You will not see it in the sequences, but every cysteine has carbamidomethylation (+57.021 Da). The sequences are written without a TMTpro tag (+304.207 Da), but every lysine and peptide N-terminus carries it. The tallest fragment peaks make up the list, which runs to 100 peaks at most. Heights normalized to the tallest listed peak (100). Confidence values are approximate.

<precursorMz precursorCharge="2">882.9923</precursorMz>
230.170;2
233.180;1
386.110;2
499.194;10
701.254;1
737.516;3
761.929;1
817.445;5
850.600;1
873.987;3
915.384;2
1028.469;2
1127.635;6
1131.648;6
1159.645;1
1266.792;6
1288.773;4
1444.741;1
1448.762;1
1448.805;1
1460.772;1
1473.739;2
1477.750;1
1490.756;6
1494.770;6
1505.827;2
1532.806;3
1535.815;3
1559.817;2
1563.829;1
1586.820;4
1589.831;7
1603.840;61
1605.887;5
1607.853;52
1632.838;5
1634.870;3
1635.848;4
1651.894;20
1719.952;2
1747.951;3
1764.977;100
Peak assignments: 701.25 y6 | 915.38 y8 | 1028.47 y9 | 737.52 b1 | 850.60 b2 | 1288.77 b6 | 1448.81 b7 | 1505.83 b8 | 817.45 b9++ | 873.99 precursor-H2O++ | 1764.98 precursor
Best candidate: KITISDCGQL and a sodium ion in place of a proton (+21.982 Da), position not fixed by the fragments
Confidence: 40%
Measured neutral mass: 1763.970 Da

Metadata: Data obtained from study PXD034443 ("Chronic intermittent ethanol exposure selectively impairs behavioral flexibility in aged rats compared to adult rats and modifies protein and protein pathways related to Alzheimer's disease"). Source species: Rattus norvegicus. Sample conditions: material: hippocampus; time: aged (70 weeks old at start); tmt mix: ethanol gavage and water gavage rats; fraction: 10. Digestion enzyme: trypsin. Mass spectrometer: Q Exactive HF.